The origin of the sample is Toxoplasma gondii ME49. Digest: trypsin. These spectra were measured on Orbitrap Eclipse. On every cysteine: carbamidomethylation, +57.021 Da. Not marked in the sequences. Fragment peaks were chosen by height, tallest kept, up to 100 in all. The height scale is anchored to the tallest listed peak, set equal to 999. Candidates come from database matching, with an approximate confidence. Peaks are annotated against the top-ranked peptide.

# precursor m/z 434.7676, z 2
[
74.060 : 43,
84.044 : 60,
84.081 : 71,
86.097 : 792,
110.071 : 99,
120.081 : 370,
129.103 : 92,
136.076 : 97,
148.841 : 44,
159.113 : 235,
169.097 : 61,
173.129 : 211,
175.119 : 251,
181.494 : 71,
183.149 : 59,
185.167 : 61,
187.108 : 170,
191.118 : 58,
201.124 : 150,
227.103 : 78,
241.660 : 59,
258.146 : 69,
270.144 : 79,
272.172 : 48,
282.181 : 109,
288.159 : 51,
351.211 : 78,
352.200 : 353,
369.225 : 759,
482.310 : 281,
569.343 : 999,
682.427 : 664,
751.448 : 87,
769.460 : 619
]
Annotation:
- 175.12: y1+
- 272.17: y2+
- 369.23: y3+
- 482.31: y4+
- 241.66: y4++
- 569.34: y5+
- 682.43: y6+
- 769.46: y7+
- 187.11: b2+
- 352.20: y3-NH3+
- 751.45: y7-H2O+
- 169.10: b2-H2O+
- 282.18: b3-H2O+
- 159.11: a2+
- 173.13: internal SL-CO
- 201.12: internal SL
- 86.10: imm. L/I
First choice: VSLSLPPR
Confidence: 99%
Modified residues: none
Formula: C39H69N11O11
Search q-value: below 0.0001
Protein match: Uncharacterized protein (TGME49_240060, A0A125YYK6)
Protein's organism: Toxoplasma gondii
Precursor neutral mass: 867.521 Da
Order taken from the database: none